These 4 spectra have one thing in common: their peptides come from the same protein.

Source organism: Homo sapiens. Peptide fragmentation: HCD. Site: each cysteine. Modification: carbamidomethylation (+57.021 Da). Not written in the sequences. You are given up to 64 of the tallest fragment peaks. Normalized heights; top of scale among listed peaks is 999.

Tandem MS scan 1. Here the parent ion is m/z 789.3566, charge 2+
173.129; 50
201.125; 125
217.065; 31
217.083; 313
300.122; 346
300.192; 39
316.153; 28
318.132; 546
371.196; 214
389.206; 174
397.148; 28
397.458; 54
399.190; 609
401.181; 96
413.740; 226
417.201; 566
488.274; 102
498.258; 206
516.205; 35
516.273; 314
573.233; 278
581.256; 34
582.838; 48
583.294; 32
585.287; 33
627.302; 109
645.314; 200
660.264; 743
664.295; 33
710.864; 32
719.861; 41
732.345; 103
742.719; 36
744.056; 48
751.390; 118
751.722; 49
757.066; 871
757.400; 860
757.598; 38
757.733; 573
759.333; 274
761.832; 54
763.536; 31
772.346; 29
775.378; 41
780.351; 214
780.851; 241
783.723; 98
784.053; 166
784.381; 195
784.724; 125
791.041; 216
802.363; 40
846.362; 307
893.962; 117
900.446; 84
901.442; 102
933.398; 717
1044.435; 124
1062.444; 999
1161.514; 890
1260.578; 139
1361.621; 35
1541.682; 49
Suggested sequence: TDTVVESSVSGDHSGT
Reliability: 0.99
Fragment matches:
173.13  int. TV-CO
201.13  int. TV
217.08  b2
300.12  b3-H2O
300.19  int. TVV
316.15  int. DTV
318.13  b3
389.21  a4
397.15  int. SGDH
399.19  b4-H2O
401.18  y4
417.20  b4
488.27  a5
498.26  b5-H2O
516.21  y5
516.27  b5
573.23  y6
581.26  y12++
627.30  b6-H2O
645.31  b6
660.26  y7
732.35  b7
759.33  y8
780.35  p-H2O++
780.85  p-NH3++
846.36  y9
900.45  b9-H2O
933.40  y10
1044.44  y11-H2O
1062.44  y11
1161.51  y12
1260.58  y13
1361.62  y14

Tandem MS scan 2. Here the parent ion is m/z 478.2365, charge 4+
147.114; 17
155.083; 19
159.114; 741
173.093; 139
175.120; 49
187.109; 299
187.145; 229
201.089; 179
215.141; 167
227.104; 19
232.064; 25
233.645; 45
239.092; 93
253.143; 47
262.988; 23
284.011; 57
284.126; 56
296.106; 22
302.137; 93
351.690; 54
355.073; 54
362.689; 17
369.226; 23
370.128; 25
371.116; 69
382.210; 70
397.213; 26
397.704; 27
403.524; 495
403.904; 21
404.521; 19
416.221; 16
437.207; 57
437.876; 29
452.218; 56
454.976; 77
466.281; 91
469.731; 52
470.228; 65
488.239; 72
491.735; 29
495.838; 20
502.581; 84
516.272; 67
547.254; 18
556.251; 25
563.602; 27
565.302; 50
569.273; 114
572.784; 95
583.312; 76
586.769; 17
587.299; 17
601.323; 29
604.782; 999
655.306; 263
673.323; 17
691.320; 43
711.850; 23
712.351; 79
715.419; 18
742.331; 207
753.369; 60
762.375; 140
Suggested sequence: SVAETLTPEEEHHM(ox)KR
Reliability: 0.99
Fragment matches:
159.11  a2
173.09  int. AE-CO
175.12  y1
187.11  b2
187.15  int. TL-CO
201.09  int. AE
215.14  int. TL
227.10  int. PE
284.13  int. AET-H2O
302.14  int. AET
362.69  y5++
403.52  y9+++
437.21  y10+++
470.23  b5-H2O
488.24  b5
491.74  y7++
547.25  y8-H2O++
556.25  y8++
572.78  y9-CH4SO++
583.31  b6-H2O
601.32  b6
604.78  y9++
655.31  y10++
711.85  y11++
753.37  y12-H2O++
762.38  y12++

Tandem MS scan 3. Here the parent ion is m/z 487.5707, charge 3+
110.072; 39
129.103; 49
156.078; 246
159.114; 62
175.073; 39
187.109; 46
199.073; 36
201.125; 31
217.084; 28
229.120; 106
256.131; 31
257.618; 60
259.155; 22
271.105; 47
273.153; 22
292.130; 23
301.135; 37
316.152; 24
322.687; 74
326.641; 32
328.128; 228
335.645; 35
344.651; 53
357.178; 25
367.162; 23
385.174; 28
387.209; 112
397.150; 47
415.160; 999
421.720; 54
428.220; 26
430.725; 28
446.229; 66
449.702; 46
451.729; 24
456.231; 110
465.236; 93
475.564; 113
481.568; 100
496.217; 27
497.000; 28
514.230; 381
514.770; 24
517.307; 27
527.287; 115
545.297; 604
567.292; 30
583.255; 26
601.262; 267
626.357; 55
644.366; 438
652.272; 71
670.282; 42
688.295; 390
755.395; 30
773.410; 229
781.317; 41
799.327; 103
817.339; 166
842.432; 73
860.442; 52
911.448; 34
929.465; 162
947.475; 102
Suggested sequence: KTDTVVESSVSGDH
Reliability: 0.99
Fragment matches:
110.07  Imm-H
156.08  y1
159.11  int. SV-CO
175.07  int. SS
187.11  int. SV
199.07  int. TD-H2O
201.13  int. TV
217.08  int. TD
229.12  int. VE
257.62  y5++
271.11  y2
273.15  b5++
292.13  y6-H2O++
301.14  y6++
316.15  int. DTV
322.69  b6++
328.13  y3
335.65  y7-H2O++
344.65  y7++
387.21  b7++
397.15  y4-H2O
415.16  y4
421.72  b8-H2O++
428.22  b4-H2O
430.73  b8++
446.23  b4
449.70  y9-H2O++
465.24  b9-H2O++
481.57  p-H2O+++
496.22  y5-H2O
514.23  y5
514.77  b10-H2O++
527.29  b5-H2O
545.30  b5
567.29  b11++
583.26  y6-H2O
601.26  y6
626.36  b6-H2O
644.37  b6
670.28  y7-H2O
688.30  y7
755.40  b7-H2O
773.41  b7
799.33  y8-H2O
817.34  y8
842.43  b8-H2O
860.44  b8
929.47  b9-H2O
947.48  b9

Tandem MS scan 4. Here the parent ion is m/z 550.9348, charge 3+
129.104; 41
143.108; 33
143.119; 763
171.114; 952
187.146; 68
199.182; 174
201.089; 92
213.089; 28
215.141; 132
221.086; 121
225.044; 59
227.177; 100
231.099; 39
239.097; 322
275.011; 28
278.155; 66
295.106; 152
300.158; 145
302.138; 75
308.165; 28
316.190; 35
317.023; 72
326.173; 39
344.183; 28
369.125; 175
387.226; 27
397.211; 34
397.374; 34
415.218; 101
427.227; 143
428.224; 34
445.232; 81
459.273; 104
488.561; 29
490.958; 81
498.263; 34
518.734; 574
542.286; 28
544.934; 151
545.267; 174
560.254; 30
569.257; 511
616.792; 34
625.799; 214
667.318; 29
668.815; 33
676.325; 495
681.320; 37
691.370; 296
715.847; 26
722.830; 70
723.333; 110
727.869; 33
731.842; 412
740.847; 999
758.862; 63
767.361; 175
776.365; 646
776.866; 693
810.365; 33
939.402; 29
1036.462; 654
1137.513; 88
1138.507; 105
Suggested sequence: VAETLTPEEEHHMK
Reliability: 0.99
Fragment matches:
129.10  y1-H2O
143.12  a2
171.11  b2
187.15  int. TL-CO
201.09  int. AE
213.09  int. ET-H2O
215.14  int. TL
231.10  int. ET
278.16  y2
300.16  b3
302.14  int. AET
316.19  int. TLT
326.17  int. ETL-H2O
344.18  int. ETL
415.22  y3
445.23  int. ETLT
518.73  y8++
544.93  p-H2O+++
545.27  p-H2O+++ M+1
560.25  y9-H2O++
569.26  y9++
616.79  y10-H2O++
625.80  y10++
667.32  y11-H2O++
676.33  y11++
681.32  y5
731.84  y12-H2O++
740.85  y12++
767.36  y13-H2O++
776.37  y13++
776.87  y13++ M+1
810.37  y6
939.40  y7
1036.46  y8
1137.51  y9
1138.51  y9 M+1

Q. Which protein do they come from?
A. Rho guanine nucleotide exchange factor 38 (ARHGEF38, Q9NXL2).

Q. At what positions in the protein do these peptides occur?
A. KTDTVVESSVSGDH (33-46), TDTVVESSVSGDHSGT (34-49), SVAETLTPEEEHHMKR (75-90), VAETLTPEEEHHMK (76-89).

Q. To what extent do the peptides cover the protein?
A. 33 of 777 residues, which is 4%.